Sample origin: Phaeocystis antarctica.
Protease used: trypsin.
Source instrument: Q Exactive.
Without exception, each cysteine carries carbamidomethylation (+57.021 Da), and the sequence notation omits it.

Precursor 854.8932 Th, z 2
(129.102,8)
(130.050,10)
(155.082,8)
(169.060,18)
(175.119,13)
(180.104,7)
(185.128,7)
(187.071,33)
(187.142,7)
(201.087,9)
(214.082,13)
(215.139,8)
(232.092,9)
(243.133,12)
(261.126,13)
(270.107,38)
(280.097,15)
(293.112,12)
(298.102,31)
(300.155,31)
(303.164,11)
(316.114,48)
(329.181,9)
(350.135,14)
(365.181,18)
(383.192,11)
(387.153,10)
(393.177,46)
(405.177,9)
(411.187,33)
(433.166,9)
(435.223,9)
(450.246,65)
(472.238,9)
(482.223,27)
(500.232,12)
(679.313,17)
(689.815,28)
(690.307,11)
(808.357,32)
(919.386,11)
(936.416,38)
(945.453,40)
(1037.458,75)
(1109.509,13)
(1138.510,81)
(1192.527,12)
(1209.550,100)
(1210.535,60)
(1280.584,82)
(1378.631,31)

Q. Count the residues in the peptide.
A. Peptide length = 16 residues.

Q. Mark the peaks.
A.
* 175.119 = y1
* 450.246 = y4
* 679.313 = y6
* 808.357 = y7
* 936.416 = y8
* 1037.458 = y9
* 1138.510 = y10
* 1209.550 = y11
* 1280.584 = y12
* 187.071 = b2
* 316.114 = b3
* 500.232 = b5
* 919.386 = y8-NH3
* 1192.527 = y11-NH3
* 169.060 = b2-H2O
* 298.102 = b3-H2O
* 411.187 = b4-H2O
* 482.223 = b5-H2O
* 472.238 = a5
* 185.128 = int LA
* 215.139 = int EL-CO
* 243.133 = int EL
* 300.155 = int GEL

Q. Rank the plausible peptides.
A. EGELAATTQENDAGFR, 99%